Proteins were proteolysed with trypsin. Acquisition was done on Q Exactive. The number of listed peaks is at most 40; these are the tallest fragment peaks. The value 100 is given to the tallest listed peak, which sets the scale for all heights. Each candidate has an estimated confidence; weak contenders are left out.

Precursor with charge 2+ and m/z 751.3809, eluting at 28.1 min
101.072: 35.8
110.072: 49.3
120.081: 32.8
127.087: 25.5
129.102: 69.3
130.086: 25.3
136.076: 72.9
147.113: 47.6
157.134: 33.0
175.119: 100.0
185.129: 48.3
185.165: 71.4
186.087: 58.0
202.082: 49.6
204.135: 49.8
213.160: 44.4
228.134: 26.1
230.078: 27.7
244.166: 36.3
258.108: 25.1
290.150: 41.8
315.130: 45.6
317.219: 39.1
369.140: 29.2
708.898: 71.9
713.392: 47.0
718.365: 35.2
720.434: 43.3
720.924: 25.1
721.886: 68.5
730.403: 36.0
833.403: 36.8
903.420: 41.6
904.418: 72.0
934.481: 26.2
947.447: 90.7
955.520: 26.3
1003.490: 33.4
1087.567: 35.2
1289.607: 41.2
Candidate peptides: {"VLDNINDEATIER": "90%"}
Theoretical neutral mass: 1500.7420 Da; Share of listed intensity explained: 21%; Bonds covered: 4 of 12; Specificity: one end was not made by the enzyme; Residues whose order the peaks leave open: V1-L2, D3-I5, D7-E12
Ion assignments:
y1: 175.119
y7: 833.403
y8: 947.447
y11: 1289.607
b2: 213.160
a2: 185.165